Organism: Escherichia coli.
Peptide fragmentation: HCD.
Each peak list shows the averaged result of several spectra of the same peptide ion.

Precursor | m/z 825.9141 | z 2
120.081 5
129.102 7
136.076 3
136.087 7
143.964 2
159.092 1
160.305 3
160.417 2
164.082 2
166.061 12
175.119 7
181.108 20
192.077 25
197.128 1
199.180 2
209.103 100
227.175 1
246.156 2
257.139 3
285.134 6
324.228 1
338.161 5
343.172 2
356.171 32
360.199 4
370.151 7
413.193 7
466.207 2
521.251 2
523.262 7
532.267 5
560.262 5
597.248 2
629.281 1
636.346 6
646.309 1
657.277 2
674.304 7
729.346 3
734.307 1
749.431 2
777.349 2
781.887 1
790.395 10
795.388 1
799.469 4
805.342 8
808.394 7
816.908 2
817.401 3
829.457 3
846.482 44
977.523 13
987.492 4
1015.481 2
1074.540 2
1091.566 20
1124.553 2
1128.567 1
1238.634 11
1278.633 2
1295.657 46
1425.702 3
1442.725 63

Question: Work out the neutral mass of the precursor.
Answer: Take the m/z, subtract 1.00728, multiply what remains by 2, and you get 1649.814 Da.

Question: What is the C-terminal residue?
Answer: R, that is, arginine.

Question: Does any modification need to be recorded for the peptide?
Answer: Nope.

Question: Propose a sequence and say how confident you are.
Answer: AHFGFNMPILYNAR
Estimated confidence: almost certain, 99%
Not ruled out: -

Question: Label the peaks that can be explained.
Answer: 120.081 -> immonium F; 136.076 -> immonium Y; 175.119 -> y1; 181.108 -> a2; 199.180 -> IL-CO internal; 209.103 -> b2; 227.175 -> IL internal; 246.156 -> y2; 257.139 -> HF-CO internal; 285.134 -> HF internal; 324.228 -> PIL internal; 338.161 -> b3-H2O; 343.172 -> y3-NH3; 356.171 -> b3; 360.199 -> y3; 413.193 -> b4; 466.207 -> FGFN internal; 523.262 -> y4; 532.267 -> a5; 560.262 -> b5; 636.346 -> y5; 646.309 -> a6; 657.277 -> b6-NH3; 674.304 -> b6; 749.431 -> y6; 777.349 -> a7; 781.887 -> y13-NH3++; 790.395 -> y13++; 805.342 -> b7; 816.908 -> parent-H2O++; 817.401 -> parent-NH3++; 829.457 -> y7-NH3; 846.482 -> y7; 977.523 -> y8; 987.492 -> a9; 1015.481 -> b9; 1074.540 -> y9-NH3; 1091.566 -> y9; 1128.567 -> b10; 1238.634 -> y10; 1278.633 -> y11-NH3; 1295.657 -> y11; 1425.702 -> y12-NH3; 1442.725 -> y12